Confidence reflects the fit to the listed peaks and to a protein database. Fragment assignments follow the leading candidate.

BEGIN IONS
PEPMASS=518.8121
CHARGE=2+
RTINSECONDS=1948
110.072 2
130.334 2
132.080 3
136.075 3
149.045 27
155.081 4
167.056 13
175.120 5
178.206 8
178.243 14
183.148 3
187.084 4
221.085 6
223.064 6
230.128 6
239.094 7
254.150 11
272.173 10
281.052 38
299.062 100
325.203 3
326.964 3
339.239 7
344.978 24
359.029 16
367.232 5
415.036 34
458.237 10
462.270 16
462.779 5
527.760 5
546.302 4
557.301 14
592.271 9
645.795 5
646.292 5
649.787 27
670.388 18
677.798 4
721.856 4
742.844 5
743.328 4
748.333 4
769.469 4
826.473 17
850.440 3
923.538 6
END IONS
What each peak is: {"y1": 175.120, "y2": 272.173, "y4": 458.237, "y5": 557.301, "y6": 670.388, "y7": 769.469, "y8": 826.473, "y9": 923.538, "y9(2+)": 462.270, "b4": 367.232, "a2": 183.148, "a4": 339.239, "PGV internal": 254.150}
Interpretation: LPGVLVGEPR (secure, 99%)
Modified residues: none | Formula: C47H81N13O13 | Monoisotopic mass: 1035.6077 Da | Precursor mass error: +1.9 ppm | Share of listed intensity explained: 24% | Backbone bonds with an ion: 8 of 9 | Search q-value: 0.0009 | Protein: Uncharacterized protein (I4F81_012427, A0ACC3CIG7) | Precursor neutral mass: 1035.610 Da | Stretches of unproven order: G7-E8

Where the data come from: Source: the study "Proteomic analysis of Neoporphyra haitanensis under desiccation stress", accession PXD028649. The biological source of the sample is Pyropia haitanensis. Sample details: material: thalli; treatment: hydrated (control). The proteins had been digested by trypsin. For these measurements the instrument was Orbitrap Fusion Lumos and fragmentation was done by HCD.